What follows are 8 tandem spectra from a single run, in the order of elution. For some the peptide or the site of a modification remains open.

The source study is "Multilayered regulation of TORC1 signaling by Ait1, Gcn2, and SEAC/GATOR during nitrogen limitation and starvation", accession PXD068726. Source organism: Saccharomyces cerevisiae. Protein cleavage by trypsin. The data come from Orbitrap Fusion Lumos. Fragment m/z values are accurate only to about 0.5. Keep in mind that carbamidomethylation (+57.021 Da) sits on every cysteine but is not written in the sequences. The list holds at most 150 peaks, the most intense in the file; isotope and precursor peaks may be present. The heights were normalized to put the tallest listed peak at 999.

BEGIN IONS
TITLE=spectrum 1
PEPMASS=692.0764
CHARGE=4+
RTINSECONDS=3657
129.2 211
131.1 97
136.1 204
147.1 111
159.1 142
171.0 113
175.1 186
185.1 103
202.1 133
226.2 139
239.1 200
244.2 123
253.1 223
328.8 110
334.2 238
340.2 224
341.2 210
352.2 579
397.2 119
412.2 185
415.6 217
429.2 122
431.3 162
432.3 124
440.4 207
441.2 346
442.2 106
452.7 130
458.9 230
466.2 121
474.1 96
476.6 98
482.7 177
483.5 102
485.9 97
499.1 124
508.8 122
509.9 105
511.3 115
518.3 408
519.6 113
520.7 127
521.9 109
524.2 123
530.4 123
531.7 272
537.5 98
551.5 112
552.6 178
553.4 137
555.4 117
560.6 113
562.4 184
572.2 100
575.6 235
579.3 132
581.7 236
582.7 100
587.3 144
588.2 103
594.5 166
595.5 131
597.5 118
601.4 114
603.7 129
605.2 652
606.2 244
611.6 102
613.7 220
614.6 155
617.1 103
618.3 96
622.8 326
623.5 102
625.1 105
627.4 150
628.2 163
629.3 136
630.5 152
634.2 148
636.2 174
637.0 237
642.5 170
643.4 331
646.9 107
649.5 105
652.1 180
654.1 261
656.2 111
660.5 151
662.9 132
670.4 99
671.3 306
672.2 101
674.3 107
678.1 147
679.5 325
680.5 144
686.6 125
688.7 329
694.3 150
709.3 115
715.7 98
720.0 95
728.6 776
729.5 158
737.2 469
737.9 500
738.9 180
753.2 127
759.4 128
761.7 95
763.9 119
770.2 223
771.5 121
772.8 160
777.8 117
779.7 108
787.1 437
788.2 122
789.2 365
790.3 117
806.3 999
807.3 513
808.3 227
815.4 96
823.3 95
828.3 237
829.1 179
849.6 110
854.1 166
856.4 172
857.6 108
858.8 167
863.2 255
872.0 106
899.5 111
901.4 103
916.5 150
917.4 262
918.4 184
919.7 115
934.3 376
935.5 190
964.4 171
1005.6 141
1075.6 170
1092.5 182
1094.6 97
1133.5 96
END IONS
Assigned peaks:
175.1,y(1)
518.3,y(4)
605.2,y(5)
806.3,y(7)
934.3,y(8)
1092.5,y(10)
646.9,y(12)++
340.2,b(3)
441.2,b(4)
737.2,b(13)++
787.1,b(14)++
916.5,b(17)++
674.3,y(6)-H2O
917.4,y(8)-NH3
185.1,b(2)-H2O
964.4,b(9)-H3PO4
671.3,b(12)-H2O++
688.7,b(13)-H3PO4++ or b(20)-H3PO4+++
789.2,b(23)-H3PO4+++ or y(7)-NH3
442.2,b(4) M+1
606.2,y(5) M+1
807.3,y(7) M+1
918.4,y(8)-NH3 M+1
935.5,y(8) M+1
Peptide: TTHTPNRSS[Phospho]PLSNVTSAQNSSSQQR
Assignment confidence: 65%
Alternatives: TTHTPNRS[Phospho]SPLSNVTSAQNSSSQQR (20%); TTHT[Phospho]PNRSSPLSNVTSAQNSSSQQR (10%)
Observed mass: 2764.276 Da

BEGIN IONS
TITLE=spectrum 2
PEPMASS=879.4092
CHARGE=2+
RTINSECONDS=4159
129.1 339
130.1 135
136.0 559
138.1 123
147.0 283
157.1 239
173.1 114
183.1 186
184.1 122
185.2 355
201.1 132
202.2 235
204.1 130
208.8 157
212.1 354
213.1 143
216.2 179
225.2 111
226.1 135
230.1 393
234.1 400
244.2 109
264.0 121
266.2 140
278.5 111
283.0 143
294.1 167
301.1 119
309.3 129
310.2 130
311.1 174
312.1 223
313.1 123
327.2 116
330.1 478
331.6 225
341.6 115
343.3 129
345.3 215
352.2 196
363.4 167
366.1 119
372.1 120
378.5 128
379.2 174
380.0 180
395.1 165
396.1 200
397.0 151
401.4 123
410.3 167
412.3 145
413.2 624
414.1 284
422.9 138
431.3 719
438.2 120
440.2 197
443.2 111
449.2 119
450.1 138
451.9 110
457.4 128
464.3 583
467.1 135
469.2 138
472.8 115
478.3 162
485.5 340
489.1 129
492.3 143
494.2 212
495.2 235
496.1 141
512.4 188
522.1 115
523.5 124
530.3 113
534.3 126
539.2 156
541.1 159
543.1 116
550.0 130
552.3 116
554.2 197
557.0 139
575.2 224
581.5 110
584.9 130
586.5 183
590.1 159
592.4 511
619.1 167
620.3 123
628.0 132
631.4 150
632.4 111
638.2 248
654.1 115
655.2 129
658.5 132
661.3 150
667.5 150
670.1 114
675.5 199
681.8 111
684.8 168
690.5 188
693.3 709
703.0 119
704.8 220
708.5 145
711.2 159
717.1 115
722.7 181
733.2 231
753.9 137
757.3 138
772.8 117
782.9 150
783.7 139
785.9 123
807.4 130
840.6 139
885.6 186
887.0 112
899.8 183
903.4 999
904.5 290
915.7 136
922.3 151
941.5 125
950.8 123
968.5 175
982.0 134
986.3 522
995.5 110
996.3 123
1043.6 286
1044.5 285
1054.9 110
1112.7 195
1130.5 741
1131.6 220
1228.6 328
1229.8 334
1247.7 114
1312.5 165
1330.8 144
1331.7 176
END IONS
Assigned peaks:
147.0,y(1)
234.1,y(2)
464.3,y(4)
592.4,y(5)
693.3,y(6)
903.4,y(8)
1228.6,y(11)
202.2,b(2)
330.1,b(3)
431.3,b(4)
530.3,b(5)
129.1,y(1)-H2O
1043.6,y(10)-H3PO4
1130.5,y(11)-H3PO4
1229.8,y(12)-H3PO4
312.1,b(3)-H2O
413.2,b(4)-H2O
757.3,b(8)-H3PO4
904.5,y(8) M+1
1131.6,y(11)-H3PO4 M+1
Peptide: NSQTVSGT[Phospho]PITQTESK
Assignment confidence: 90%
Alternatives: NSQTVS[Phospho]GTPITQTESK (10%)
Elemental formula: C68H117N20O32P
Calculated monoisotopic mass: 1756.7880 Da
Precursor error: +9.0 ppm
Share of listed intensity explained: 29%
Observed mass: 1756.804 Da
Residues the ladder does not order: N1-S2, S6-T8, P9-I10, T13-E14

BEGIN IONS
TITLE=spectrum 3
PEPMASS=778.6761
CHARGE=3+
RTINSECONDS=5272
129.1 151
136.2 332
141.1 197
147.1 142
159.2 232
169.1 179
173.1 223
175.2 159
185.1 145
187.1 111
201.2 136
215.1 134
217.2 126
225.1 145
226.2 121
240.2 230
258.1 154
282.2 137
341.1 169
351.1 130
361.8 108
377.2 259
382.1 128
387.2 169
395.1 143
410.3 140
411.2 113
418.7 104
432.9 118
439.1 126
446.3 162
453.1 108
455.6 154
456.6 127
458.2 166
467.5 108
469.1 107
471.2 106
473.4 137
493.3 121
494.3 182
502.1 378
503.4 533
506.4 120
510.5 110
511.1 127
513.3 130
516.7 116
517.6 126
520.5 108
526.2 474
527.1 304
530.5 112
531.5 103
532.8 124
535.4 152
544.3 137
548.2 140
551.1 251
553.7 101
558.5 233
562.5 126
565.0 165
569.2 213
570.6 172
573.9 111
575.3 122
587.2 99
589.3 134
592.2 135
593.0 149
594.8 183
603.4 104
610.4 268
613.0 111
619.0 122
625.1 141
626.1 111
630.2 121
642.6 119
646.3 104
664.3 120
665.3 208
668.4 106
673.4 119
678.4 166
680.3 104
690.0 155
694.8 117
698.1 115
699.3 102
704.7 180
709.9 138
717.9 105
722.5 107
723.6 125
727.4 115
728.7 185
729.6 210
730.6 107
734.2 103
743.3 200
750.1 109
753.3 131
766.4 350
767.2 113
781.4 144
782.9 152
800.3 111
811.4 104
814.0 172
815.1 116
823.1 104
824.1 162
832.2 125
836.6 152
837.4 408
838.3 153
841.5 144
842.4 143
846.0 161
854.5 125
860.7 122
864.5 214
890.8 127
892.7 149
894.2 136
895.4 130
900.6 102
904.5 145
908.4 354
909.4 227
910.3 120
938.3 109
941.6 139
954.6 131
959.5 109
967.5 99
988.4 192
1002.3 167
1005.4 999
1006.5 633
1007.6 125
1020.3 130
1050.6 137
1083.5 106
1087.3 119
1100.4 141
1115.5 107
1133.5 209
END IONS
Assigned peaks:
175.2,y(1)
395.1,y(3)
494.3,y(4)
665.3,y(6)
766.4,y(7)
837.4,y(8)
908.4,y(9)
1005.4,y(10)
503.4,y(10)++
603.4,y(12)++
225.1,b(2)
511.1,b(5)
592.2,b(6)-H2O
136.2,immonium Y
767.2,y(7) M+1
838.3,y(8) M+1
909.4,y(9) M+1
1006.5,y(10) M+1
Peptide: SHANTVGS[Phospho]QS[Phospho]SIPAATNGVGYR
Assignment confidence: 50%
Alternatives: SHANTVGS[Phospho]QSS[Phospho]IPAATNGVGYR (25%); SHANTVGSQS[Phospho]S[Phospho]IPAATNGVGYR (15%)
Observed mass: 2333.006 Da

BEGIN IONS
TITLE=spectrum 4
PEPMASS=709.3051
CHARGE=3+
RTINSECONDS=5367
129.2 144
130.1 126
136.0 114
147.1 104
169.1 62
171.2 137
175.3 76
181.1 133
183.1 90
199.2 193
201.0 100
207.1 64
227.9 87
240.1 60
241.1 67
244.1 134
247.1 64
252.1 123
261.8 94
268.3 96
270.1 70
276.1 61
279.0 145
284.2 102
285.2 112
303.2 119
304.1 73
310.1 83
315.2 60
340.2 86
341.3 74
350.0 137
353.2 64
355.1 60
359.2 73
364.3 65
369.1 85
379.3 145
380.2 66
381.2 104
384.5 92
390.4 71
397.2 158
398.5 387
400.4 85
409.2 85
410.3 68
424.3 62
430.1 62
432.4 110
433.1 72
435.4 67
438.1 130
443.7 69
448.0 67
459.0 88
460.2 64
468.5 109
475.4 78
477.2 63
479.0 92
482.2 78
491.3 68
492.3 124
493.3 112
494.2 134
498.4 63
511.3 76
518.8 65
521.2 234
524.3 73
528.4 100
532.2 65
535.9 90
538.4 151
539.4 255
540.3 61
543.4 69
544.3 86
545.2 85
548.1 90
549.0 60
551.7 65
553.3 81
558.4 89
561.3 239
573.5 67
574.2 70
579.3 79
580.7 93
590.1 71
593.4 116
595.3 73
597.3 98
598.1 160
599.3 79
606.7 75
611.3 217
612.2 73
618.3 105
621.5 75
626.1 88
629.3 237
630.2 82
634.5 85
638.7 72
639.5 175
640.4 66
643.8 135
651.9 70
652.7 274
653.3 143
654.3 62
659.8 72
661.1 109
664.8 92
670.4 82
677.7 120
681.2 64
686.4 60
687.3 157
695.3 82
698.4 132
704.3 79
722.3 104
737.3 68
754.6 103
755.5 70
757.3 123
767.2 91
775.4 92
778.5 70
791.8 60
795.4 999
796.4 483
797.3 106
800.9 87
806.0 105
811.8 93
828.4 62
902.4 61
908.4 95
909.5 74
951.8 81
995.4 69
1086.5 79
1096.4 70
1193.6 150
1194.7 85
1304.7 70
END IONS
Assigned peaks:
175.3,y(1)
303.2,y(2)
561.3,y(4)
698.4,y(5)
795.4,y(6)
908.4,y(7)
995.4,y(8)
1096.4,y(9)
1193.6,y(10)
597.3,y(10)++
775.4,y(14)++
285.2,y(2)-H2O
199.2,b(2)-H3PO4
279.0,b(2)-H2O
398.5,y(10)+++ or y(6)++
432.4,y(3) or y(11)+++
796.4,y(6) M+1
1194.7,y(10) M+1
Peptide: ES[Phospho]IS[Phospho]GTPTPTSIPHEEQR
Assignment confidence: 55%
Alternatives: ES[Phospho]ISGT[Phospho]PTPTSIPHEEQR (15%); ESISGT[Phospho]PT[Phospho]PTSIPHEEQR (10%); ES[Phospho]ISGTPT[Phospho]PTSIPHEEQR (10%)
Observed mass: 2124.893 Da

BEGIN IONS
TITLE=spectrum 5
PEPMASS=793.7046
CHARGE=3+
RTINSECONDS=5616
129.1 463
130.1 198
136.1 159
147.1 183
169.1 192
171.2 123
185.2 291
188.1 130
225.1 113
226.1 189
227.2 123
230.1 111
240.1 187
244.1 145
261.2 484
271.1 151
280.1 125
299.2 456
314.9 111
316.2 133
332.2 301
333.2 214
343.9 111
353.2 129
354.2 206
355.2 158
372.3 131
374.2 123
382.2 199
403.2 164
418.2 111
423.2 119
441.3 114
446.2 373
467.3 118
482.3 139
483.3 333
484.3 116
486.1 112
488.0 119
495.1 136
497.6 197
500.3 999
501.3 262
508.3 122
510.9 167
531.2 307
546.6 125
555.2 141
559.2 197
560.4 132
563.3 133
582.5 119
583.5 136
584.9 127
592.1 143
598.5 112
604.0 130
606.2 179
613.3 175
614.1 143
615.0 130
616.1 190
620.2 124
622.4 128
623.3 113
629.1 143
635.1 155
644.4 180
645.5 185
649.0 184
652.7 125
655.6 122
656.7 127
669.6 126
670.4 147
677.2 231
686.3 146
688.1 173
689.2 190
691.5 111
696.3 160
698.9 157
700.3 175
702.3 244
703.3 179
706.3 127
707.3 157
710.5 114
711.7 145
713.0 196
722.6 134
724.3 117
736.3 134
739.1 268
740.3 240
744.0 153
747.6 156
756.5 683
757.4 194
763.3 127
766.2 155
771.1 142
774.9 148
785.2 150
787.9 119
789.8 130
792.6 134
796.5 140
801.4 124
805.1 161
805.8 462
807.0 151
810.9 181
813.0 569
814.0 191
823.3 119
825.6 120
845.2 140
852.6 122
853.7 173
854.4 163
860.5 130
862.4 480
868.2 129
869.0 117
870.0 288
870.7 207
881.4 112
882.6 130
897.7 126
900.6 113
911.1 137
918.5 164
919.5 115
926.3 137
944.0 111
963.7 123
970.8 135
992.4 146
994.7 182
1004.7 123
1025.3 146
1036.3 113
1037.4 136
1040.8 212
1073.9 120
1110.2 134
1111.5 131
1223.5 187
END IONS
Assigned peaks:
147.1,y(1)
261.2,y(2)
332.2,y(3)
403.2,y(4)
500.3,y(5)
613.3,y(6)
700.3,y(7)
801.4,y(8)
810.9,y(14)++
911.1,y(16)++
756.5,y(20)+++
171.2,b(2)
299.2,b(3)
446.2,b(4)
559.2,b(5)
789.8,b(13)++
129.1,y(1)-H2O
244.1,y(2)-NH3
482.3,y(5)-H2O
483.3,y(5)-NH3
862.4,y(16)-H3PO4++
484.3,y(5)-NH3 M+1
501.3,y(5) M+1
Peptide: LGQM[Oxidation]IISQSRS[Phospho]NS[Phospho]TSLPAANK
Assignment confidence: 20%
Alternatives: LGQM[Oxidation]IISQS[Phospho]RSNS[Phospho]TSLPAANK (20%); LGQM[Oxidation]IIS[Phospho]QSRSNS[Phospho]TSLPAANK (10%); LGQM[Oxidation]IISQSRS[Phospho]NST[Phospho]SLPAANK (10%)
Observed mass: 2378.092 Da

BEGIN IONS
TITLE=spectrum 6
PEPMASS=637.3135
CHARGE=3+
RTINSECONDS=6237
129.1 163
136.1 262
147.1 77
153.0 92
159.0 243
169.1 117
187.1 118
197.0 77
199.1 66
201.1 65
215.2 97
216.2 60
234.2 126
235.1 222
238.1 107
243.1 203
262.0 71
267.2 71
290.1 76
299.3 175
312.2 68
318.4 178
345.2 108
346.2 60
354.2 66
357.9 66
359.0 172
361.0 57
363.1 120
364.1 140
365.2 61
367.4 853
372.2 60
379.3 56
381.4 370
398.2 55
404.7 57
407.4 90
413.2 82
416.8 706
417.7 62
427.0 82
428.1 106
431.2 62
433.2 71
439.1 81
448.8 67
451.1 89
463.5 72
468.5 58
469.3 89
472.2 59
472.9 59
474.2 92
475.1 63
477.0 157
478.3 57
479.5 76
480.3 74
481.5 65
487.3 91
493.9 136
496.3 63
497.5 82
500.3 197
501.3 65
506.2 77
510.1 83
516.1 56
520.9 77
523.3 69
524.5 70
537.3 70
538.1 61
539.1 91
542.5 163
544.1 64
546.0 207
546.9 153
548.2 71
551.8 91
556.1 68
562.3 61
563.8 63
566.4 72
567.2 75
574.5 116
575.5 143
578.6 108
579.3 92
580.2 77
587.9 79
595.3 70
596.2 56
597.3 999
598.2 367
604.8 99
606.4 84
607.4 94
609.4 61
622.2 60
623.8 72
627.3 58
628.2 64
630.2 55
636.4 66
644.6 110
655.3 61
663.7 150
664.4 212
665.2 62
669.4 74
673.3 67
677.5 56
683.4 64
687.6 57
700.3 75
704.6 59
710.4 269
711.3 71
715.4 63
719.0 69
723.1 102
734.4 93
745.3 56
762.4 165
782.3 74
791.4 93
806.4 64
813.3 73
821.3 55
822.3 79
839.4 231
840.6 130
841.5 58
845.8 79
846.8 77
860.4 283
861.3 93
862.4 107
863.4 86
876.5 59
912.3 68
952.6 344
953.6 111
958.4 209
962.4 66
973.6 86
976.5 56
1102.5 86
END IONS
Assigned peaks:
147.1,y(1)
234.2,y(2)
363.1,y(3)
500.3,y(4)
597.3,y(5)
299.3,y(5)++
710.4,y(6)
839.4,y(7)
952.6,y(8)
477.0,y(8)++
496.3,b(4)
595.3,b(5)
762.4,b(6)
958.4,b(8)
129.1,y(1)-H2O
579.3,y(5)-H2O
398.2,b(4)-H3PO4
664.4,b(6)-H3PO4
745.3,b(6)-NH3
381.4,b(7)-H3PO4++
487.3,b(9)-H3PO4++
551.8,b(10)-H3PO4++
604.8,precursor-H3PO4+++
501.3,y(4) M+1
598.2,y(5) M+1
665.2,b(6)-H3PO4 M+1
711.3,y(6) M+1
840.6,y(7) M+1
953.6,y(8) M+1
Peptide: KS[Phospho]SLVS[Phospho]PVLEIPHESK
Assignment confidence: 60%
Alternatives: KSS[Phospho]LVS[Phospho]PVLEIPHESK (35%)
Observed mass: 1908.919 Da

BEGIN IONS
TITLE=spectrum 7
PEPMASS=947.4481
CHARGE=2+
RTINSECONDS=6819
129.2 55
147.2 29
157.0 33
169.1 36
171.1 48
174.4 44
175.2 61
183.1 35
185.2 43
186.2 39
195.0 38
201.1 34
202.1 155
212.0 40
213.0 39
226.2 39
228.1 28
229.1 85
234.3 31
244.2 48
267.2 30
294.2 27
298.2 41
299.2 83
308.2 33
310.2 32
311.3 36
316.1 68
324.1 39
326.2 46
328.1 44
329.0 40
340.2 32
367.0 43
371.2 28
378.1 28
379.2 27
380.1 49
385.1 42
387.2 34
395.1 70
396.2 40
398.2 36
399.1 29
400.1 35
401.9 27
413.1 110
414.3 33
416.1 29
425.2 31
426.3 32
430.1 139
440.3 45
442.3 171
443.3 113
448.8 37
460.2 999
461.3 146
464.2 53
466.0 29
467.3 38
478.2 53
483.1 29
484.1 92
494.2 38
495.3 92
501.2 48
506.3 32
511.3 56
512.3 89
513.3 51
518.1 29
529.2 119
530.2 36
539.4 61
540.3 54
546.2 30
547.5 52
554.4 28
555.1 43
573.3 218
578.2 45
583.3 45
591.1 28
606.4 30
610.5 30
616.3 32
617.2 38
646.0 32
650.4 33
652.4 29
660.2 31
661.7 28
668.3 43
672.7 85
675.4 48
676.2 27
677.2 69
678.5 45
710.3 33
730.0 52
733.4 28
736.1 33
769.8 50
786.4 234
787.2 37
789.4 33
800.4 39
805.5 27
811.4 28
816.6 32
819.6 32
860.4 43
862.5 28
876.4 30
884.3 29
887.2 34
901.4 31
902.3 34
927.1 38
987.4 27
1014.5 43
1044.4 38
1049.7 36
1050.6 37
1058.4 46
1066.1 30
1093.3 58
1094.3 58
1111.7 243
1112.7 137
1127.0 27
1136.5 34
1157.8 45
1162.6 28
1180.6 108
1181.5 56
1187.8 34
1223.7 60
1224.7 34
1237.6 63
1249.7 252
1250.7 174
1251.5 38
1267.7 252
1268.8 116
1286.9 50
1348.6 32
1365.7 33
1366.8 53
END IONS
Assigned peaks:
175.2,y(1)
460.2,y(4)
573.3,y(5)
786.4,y(7)
901.4,y(8)
1014.5,y(9)
1111.7,y(10)
1365.7,y(12)
202.1,b(2)
316.1,b(3)
430.1,b(4)
529.2,b(5)
616.3,b(6)
1180.6,y(11)-H3PO4
1267.7,y(12)-H3PO4
1348.6,y(12)-NH3
1366.8,y(13)-H3PO4
298.2,b(3)-H2O
299.2,b(3)-NH3
413.1,b(4)-NH3
511.3,b(5)-H2O
512.3,b(5)-NH3
501.2,a(5)
442.3,y(4)-H2O or y(8)-H2O++
414.3,b(4)-NH3 M+1
461.3,y(4) M+1
530.2,b(5) M+1
787.2,y(7) M+1
1112.7,y(10) M+1
1181.5,y(11)-H3PO4 M+1
1268.8,y(12)-H3PO4 M+1
Peptide: NSNNVSS[Phospho]PLDNVIPTSR
Assignment confidence: 95%
Elemental formula: C74H125N24O32P
Calculated monoisotopic mass: 1892.8629 Da
Precursor error: +9.9 ppm
Share of listed intensity explained: 44%
Observed mass: 1892.882 Da
Residues the ladder does not order: N1-S2, N11-V12, P14-S16

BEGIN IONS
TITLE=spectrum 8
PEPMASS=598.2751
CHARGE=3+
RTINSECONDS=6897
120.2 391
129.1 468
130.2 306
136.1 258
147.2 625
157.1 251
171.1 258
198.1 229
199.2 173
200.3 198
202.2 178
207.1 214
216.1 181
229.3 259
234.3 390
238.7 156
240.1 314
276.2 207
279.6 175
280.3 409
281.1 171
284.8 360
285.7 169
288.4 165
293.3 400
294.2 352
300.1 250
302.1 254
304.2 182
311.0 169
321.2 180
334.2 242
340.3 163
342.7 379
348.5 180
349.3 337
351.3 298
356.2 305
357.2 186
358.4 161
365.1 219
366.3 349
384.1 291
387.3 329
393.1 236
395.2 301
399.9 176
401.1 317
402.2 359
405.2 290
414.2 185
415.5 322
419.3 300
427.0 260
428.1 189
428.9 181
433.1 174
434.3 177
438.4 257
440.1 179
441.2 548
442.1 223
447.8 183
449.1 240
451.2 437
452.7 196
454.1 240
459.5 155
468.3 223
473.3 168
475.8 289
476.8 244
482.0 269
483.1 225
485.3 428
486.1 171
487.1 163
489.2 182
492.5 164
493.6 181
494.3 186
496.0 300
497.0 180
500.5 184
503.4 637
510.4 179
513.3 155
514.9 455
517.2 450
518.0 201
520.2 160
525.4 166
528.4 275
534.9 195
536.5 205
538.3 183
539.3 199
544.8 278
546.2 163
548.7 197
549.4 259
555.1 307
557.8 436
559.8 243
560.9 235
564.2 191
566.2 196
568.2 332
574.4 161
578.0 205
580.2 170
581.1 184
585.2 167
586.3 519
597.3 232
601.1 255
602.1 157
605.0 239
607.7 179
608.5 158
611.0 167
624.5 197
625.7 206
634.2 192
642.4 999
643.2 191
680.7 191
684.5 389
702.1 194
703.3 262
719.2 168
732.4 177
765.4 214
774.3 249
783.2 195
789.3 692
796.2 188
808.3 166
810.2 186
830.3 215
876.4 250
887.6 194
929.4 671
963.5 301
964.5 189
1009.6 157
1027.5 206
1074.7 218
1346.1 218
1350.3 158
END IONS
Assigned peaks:
147.2,y(1)
294.2,y(2)
441.2,y(3)
642.4,y(5)
789.3,y(6)
395.2,y(6)++
876.4,y(7)
963.5,y(8)
546.2,y(9)++
459.5,b(8)++
129.1,y(1)-H2O
276.2,y(2)-H2O
356.2,b(4)-H3PO4
732.4,b(7)-H3PO4
120.2,immonium F
442.1,y(3) M+1
643.2,y(5) M+1
964.5,y(8) M+1
Peptide: KAS[Phospho]SFTQSSFSNFFK
Assignment confidence: 65%
Alternatives: KASS[Phospho]FTQSSFSNFFK (30%)
Observed mass: 1791.803 Da